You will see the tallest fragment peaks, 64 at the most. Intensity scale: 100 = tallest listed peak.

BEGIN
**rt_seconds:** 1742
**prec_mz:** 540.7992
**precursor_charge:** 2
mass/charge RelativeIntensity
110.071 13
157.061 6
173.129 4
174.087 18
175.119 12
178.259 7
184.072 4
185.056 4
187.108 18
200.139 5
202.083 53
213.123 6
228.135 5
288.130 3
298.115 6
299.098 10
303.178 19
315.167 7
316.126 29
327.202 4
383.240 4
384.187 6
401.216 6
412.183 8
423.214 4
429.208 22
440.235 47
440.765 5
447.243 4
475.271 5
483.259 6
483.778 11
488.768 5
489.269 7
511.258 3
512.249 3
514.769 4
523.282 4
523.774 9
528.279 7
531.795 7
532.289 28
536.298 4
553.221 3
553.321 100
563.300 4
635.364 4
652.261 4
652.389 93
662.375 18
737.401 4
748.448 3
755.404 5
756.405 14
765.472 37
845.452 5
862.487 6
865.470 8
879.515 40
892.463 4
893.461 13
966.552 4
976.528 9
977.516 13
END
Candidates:
#1 NSNLVIHQR (0.50)
#2 NSNLVLHQR (0.50)
Observed mass: 1079.584 Da
Peak annotations, taking the likeliest candidate:
110.071 Imm-H
174.087 a2
175.119 y1
184.072 b2-H2O
185.056 b2-NH3
200.139 internal NL-CO
202.083 b2
228.135 internal NL
288.130 a3
298.115 b3-H2O
299.098 b3-NH3
303.178 y2
315.167 internal SNL
316.126 b3
327.202 internal NLV
383.240 y6++
401.216 a4
412.183 b4-NH3
423.214 y3-NH3
429.208 b4
440.235 y3
483.778 y8++
528.279 b5
531.795 prec-H2O++
532.289 prec-NH3++
536.298 y4-NH3
553.321 y4
635.364 y5-NH3
652.389 y5
748.448 y6-NH3
765.472 y6
862.487 y7-NH3
879.515 y7
966.552 y8

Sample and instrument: The sample material stems from Homo sapiens. Conditions of this sample: clinical group: acute myeloid leukemia; extract: HLA-bound peptides (immunoprecipitation). Take into account that no protease digestion was applied to these peptides. Peptides were fragmented with HCD.